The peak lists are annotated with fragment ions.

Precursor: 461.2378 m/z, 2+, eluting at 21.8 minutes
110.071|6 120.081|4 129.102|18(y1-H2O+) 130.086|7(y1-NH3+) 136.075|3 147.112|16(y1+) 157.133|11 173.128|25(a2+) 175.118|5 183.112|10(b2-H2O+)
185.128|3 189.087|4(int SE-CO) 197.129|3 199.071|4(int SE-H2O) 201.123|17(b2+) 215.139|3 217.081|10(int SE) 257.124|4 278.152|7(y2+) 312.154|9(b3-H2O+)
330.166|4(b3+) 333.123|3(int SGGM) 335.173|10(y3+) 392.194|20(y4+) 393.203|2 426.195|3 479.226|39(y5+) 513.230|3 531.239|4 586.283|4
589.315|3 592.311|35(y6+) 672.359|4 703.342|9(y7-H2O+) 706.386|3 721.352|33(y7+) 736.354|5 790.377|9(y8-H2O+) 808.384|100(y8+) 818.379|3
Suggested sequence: ISELSGGMK (confidence 99%)
Modifications: none | Elemental formula: C38H68N10O14S | Calculated monoisotopic mass: 920.4637 Da | Precursor mass error: -2.9 ppm | Explained intensity: 84% | Cleavages seen: 8 of 8 | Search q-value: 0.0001 | Measured neutral mass: 920.461 Da | Residues whose order the peaks leave open: none

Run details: Digestion enzyme: trypsin. The instrument in this experiment was Orbitrap Exploris 480; ions were fragmented by HCD.